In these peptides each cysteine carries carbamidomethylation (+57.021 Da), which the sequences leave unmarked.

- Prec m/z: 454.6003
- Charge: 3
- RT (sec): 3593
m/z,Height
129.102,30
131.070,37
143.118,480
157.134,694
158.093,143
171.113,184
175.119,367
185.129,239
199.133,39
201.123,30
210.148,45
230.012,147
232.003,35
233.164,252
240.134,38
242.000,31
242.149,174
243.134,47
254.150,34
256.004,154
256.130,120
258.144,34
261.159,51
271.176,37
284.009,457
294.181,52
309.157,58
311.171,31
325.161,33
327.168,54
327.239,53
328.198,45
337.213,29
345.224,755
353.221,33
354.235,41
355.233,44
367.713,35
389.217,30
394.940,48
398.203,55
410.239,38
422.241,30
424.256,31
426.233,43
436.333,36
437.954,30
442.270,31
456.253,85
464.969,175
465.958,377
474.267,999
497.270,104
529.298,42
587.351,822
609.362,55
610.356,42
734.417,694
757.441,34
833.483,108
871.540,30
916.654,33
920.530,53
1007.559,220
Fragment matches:
- 175.119: y1
- 345.224: y3
- 474.267: y4
- 587.351: y5
- 294.181: y5^2
- 734.417: y6
- 367.713: y6^2
- 833.483: y7
- 920.530: y8
- 1007.559: y9
- 185.129: b2
- 242.149: b3
- 355.233: b4
- 442.270: b5
- 529.298: b6
- 158.093: y1-NH3
- 271.176: y2-NH3
- 328.198: y3-NH3
- 456.253: y4-H2O
- 424.256: b5-H2O
- 610.356: b7-H2O
- 157.134: a2
- 327.239: a4
- 143.118: int. LG-CO
- 171.113: int. LG
- 201.123: int. IS
- 233.164: int. FL-CO
- 240.134: int. GIS-H2O
- 243.134: int. LQ[+0.9840]
- 258.144: int. GIS
- 261.159: int. FL
Best match: ALGISSVFLQ[+0.9840]GLR
Confidence in the match: 99%
Not ruled out: -
Chemical formula: C62H104N16O18
Mass error: +5.6 ppm
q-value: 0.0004
Neutral mass: 1360.779 Da

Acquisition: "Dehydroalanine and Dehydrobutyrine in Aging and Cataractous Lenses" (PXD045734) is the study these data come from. Sample origin: Homo sapiens. Sample details: material: lens fiber cells; extract: urea-insoluble fraction; lens region: outer nucleus. Proteins were subjected to digestion with trypsin. Run on Q Exactive, fragmented with HCD.